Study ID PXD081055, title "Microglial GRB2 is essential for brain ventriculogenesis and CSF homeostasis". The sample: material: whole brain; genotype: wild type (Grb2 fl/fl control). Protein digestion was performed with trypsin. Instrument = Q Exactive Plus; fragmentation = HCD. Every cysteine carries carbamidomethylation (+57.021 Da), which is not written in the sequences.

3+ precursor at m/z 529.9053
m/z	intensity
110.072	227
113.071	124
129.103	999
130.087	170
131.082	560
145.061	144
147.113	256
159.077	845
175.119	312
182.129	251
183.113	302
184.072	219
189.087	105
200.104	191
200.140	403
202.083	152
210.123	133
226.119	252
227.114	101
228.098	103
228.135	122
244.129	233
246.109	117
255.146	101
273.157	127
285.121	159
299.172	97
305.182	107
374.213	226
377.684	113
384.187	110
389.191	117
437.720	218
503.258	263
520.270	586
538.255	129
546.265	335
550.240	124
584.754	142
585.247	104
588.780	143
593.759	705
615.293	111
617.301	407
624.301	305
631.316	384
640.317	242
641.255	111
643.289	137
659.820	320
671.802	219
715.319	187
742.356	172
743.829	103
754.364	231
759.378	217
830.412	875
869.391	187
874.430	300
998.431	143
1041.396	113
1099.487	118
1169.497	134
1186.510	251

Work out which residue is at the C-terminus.
That is lysine (K).

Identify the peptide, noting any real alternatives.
{"TGSGVSTEDHAGNNNK": "very high, 99%"}

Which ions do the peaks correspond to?
110.072	imm H
129.103	y1-H2O
130.087	y1-NH3
131.082	y2^2
145.061	internal-GS
147.113	y1
159.077	b2
184.072	internal-GSG-H2O
189.087	internal-ST
202.083	internal-GSG
228.098	b3-H2O
244.129	y2-NH3
246.109	b3
285.121	b4-H2O
377.684	y7^2
384.187	b5-H2O
546.265	y5
550.240	b12^2
584.754	y11-H2O^2
585.247	y11-NH3^2
593.759	y11^2
617.301	y6
643.289	y12^2
671.802	y13^2
715.319	y14^2
743.829	y15^2
754.364	y7
869.391	y8
998.431	y9
1186.510	y11

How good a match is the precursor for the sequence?
The error is +1.2 ppm, given a calculated m/z of 529.9046.

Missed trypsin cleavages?
It has none.